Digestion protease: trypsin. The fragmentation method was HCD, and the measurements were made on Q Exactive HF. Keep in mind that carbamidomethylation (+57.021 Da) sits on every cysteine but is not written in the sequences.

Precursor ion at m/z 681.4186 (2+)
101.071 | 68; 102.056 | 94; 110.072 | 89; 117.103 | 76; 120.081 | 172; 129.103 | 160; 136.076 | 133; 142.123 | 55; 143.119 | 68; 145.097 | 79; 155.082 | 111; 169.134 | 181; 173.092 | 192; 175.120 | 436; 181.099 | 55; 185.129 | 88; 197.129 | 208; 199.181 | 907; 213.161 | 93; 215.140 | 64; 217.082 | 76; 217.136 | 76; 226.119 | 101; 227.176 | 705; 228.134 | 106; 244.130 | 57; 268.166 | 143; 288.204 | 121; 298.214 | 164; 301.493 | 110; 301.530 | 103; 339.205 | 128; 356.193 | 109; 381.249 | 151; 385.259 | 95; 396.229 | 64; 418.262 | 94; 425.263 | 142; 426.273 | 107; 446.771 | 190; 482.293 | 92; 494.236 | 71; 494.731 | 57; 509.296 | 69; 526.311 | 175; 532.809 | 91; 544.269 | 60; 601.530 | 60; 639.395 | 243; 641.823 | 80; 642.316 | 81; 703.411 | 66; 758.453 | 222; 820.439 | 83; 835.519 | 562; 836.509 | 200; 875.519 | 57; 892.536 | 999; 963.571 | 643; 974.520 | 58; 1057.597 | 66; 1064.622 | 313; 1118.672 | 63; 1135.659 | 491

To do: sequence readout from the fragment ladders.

Precursor at m/z 681.4186 and 2+, hence neutral mass 1360.823 Da.

In the y series, reading runs from the C-terminus and begins at water plus a proton (19.018):
y1 175.120: +156.102 = R
y2 288.204: +113.084 = L/I
y3 425.263: +137.059 = H
y4 526.311: +101.048 = T
y5 639.395: +113.084 = L/I
y7 835.519: +196.124 = tentatively P + V, order unknown
y8 892.536: +57.017 = G
y9 963.571: +71.035 = A
y10 1064.622: +101.051 = T
y11 1135.659: +71.037 = A
Difference between MH+ and the last y ion: 226.17 = a gap consistent with L/I + L/I

Reading from the N-terminal end, the b series starts at a proton (1.007):
b2 227.176: +226.169 = a gap consistent with L/I + L/I
b3 298.214: +71.038 = A

Putting the steps together: [gap 226.169]ATAG[gap 196.124]LTHLR. This is not a full sequence. Leu and Ile weigh the same, so both are written L.

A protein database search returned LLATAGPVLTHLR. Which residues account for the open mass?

LL weighs 226.168, for the gap of 226.169.
PV weighs 196.121, for the gap of 196.124.
The peptide's calculated mass is 1360.819 Da.

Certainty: almost certain
Assignments: 110.072 [Imm-H], 145.097 [int AT-CO], 155.082 [int GP], 169.134 [int PV-CO], 173.092 [int AT], 175.120 [y_1], 185.129 [int LA], 197.129 [int PV], 199.181 [a_2], 213.161 [int VL], 215.140 [int LT], 226.119 [int AGP], 227.176 [b_2], 244.130 [int ATA], 288.204 [y_2], 298.214 [b_3], 381.249 [b_4-H2O], 418.262 [y_7++], 425.263 [y_3], 446.771 [y_8++], 482.293 [y_9++], 526.311 [y_4], 639.395 [y_5], 835.519 [y_7], 875.519 [y_8-NH3], 892.536 [y_8], 963.571 [y_9], 1064.622 [y_10], 1135.659 [y_11]